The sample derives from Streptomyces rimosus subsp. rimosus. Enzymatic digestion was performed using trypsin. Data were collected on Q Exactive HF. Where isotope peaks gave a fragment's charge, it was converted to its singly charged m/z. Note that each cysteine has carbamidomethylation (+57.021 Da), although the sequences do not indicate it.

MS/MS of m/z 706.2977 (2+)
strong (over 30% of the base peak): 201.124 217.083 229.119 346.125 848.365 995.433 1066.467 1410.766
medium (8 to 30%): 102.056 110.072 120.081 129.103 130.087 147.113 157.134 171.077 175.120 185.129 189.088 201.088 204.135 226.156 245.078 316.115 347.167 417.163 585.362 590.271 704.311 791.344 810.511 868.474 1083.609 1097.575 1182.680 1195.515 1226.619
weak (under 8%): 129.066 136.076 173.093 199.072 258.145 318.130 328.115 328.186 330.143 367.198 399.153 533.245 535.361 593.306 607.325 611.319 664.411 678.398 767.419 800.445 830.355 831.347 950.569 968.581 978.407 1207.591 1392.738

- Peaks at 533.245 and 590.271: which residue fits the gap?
  The gap is 57.026, which matches glycine (G), residue mass 57.021.

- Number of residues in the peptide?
  13 amino acid residues.

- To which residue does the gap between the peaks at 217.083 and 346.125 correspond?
  A difference of 129.042 is observed; it matches glutamate (E), residue mass 129.043.

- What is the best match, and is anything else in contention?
  TDEAFGSNGWGDR (prob. 0.99)

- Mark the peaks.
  {"848.365": "y8", "995.433": "y9", "217.083": "b2", "1066.467": "y10", "346.125": "b3", "175.120": "y1", "189.088": "a2", "791.344": "y7", "120.081": "imm(F)", "417.163": "b4", "316.115": "internal-DEA", "201.088": "internal-EA", "347.167": "y3", "704.311": "y6", "1195.515": "y11", "590.271": "y5", "245.078": "internal-DE", "102.056": "imm(E)", "399.153": "b4-H2O", "831.347": "y8-NH3", "830.355": "y8-H2O", "328.115": "b3-H2O", "173.093": "internal-EA-CO", "533.245": "y4", "199.072": "b2-H2O", "318.130": "a3", "330.143": "y3-NH3", "978.407": "y9-NH3"}

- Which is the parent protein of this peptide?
  Aquaporin Z 2 (aqpZ2, A0ABY3Z9U5), residues 112 to 124.

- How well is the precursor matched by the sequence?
  Theory gives m/z 706.2973; the error is then +0.6 ppm.

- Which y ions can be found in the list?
  y1, y3, y4, y5, y6, y7, y8, y9, y10 and y11.